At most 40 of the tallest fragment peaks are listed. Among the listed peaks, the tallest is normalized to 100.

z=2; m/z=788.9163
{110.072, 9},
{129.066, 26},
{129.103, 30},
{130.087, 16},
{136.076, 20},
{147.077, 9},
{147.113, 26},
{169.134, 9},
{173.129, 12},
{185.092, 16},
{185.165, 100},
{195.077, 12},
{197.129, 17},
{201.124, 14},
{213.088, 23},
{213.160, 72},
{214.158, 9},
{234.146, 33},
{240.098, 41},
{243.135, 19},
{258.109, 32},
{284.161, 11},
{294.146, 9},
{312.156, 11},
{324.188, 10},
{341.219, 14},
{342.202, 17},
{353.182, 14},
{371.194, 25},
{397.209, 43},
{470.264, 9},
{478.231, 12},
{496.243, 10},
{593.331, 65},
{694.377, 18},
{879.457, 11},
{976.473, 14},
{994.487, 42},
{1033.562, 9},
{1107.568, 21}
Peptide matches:
  VLEQLS(+27.99)GQTPVYSK: 0.90
Elemental formula: C70H113N17O24; Matched intensity: 76%; From protein: 60S ribosomal protein L11 (SMACR_05964, A0A8S8ZY52); Species: Sordaria macrospora; Observed mass: 1575.818 Da
Peak assignments:
{110.072, 9} none,
{129.066, 26} none,
{129.103, 30} y1-H2O,
{130.087, 16} y1-NH3,
{136.076, 20} imm Y,
{147.077, 9} none,
{147.113, 26} y1,
{169.134, 9} internal-PV-CO,
{173.129, 12} none,
{185.092, 16} none,
{185.165, 100} a2,
{195.077, 12} none,
{197.129, 17} internal-PV,
{201.124, 14} none,
{213.088, 23} none,
{213.160, 72} b2,
{214.158, 9} none,
{234.146, 33} y2,
{240.098, 41} internal-EQ-H2O,
{243.135, 19} internal-LE,
{258.109, 32} internal-EQ,
{284.161, 11} none,
{294.146, 9} none,
{312.156, 11} none,
{324.188, 10} none,
{341.219, 14} none,
{342.202, 17} b3,
{353.182, 14} internal-LEQ-H2O,
{371.194, 25} internal-LEQ,
{397.209, 43} y3,
{470.264, 9} b4,
{478.231, 12} none,
{496.243, 10} none,
{593.331, 65} y5,
{694.377, 18} y6,
{879.457, 11} y8,
{976.473, 14} y9-H2O,
{994.487, 42} y9,
{1033.562, 9} none,
{1107.568, 21} y10

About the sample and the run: The sample was sourced from Sordaria macrospora. Experimental condition: material: mycelium, biotin affinity-enriched proteins; medium: Biomalt maize medium. Protein cleavage by trypsin. The mass spectrometer used for acquisition was Q Exactive HF. Charge deconvolution was applied to those fragments whose charge was readable.